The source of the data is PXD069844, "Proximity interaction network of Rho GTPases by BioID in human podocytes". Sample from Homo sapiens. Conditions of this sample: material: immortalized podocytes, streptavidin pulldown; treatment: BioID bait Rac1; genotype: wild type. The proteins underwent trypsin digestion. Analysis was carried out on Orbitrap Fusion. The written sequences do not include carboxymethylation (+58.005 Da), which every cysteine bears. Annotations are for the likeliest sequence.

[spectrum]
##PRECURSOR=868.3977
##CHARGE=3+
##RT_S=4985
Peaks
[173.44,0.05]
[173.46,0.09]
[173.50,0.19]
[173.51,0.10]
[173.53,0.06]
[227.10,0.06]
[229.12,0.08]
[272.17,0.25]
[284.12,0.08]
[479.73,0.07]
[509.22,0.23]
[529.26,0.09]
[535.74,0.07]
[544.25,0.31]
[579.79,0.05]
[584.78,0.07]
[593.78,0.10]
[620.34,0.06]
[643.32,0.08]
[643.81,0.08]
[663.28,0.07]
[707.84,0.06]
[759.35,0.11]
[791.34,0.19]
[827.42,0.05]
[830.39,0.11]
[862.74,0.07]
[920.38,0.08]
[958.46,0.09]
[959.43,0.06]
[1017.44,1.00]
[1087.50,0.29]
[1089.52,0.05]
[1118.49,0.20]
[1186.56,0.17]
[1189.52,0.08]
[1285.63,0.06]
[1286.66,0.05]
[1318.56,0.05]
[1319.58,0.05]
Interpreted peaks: 227.10 internal PE | 229.12 internal EV | 272.17 y2 | 284.12 internal PEG | 479.73 b9++ | 509.22 y9++ | 529.26 b5 | 535.74 b10-NH3++ | 544.25 b10++ | 584.78 b11-H2O++ | 593.78 b11++ | 643.32 b12++ | 663.28 y5 | 707.84 b13++ | 759.35 b7 | 791.34 y7 | 830.39 b8 | 862.74 parent-NH3+++ | 920.38 y8 | 958.46 b9 | 1017.44 y9 | 1087.50 b10 | 1118.49 y10 | 1186.56 b11 | 1189.52 y11 | 1285.63 b12 | 1318.56 y12
Peptide call: KAEEATEAQEVVEATPEGACTEPR
ID confidence: confident, 99%
Not ruled out: -
Mods: only the fixed ones; Formula: C106H171N29O45S; Calculated mass: 2602.1705 Da; Precursor error: +0.3 ppm; Cleavages seen: 14 of 23